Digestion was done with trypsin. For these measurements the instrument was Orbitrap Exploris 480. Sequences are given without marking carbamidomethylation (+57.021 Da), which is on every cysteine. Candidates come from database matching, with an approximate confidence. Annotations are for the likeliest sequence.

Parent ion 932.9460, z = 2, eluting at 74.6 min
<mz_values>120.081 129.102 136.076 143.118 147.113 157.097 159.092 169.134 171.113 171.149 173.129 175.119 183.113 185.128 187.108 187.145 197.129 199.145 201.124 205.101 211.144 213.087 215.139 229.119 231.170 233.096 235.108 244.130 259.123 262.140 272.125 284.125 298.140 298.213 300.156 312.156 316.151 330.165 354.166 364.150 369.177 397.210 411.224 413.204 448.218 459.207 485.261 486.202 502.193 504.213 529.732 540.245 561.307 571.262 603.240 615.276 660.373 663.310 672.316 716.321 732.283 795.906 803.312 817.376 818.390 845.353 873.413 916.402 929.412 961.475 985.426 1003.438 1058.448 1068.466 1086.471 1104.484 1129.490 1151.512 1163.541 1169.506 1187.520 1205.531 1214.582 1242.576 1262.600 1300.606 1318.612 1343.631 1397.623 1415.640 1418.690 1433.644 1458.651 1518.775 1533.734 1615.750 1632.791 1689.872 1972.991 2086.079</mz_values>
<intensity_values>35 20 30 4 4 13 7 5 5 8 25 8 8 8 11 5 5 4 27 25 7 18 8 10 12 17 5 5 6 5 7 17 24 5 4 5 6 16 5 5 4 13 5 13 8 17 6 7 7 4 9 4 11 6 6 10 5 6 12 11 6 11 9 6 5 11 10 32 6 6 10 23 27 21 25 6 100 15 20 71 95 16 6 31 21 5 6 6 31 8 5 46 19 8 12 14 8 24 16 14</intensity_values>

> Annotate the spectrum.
[(147.113, "y_1 +K"), (262.140, "y_2 +D"), (448.218, "y_3 +W"), (561.307, "y_4 +L"), (660.373, "y_5 +V"), (961.475, "y_7 +WD"), (1163.541, "y_9 +DS"), (1262.600, "y_10 +V"), (1418.690, "y_12 +GV"), (1533.734, "y_13 +D"), (1632.791, "y_14 +V"), (233.096, "b_2 +TM"), (504.213, "b_5 +VDG"), (817.376, "b_8 +VVD"), (1205.531, "b_11 +SWD"), (129.102, "y_1-H2O"), (244.130, "y_2-H2O"), (1615.750, "y_14-NH3"), (873.413, "y_15-H2O^2"), (486.202, "b_5-H2O"), (1187.520, "b_11-H2O"), (205.101, "a_2"), (272.125, "int VDG"), (159.092, "imm. W")]

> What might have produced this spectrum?
TMVDGVVDSWDVLWDK
Confidence in the match: 99%

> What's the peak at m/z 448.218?
At m/z 448.218: y_3, corresponding to the last 3 residues (WDK), charge 1+.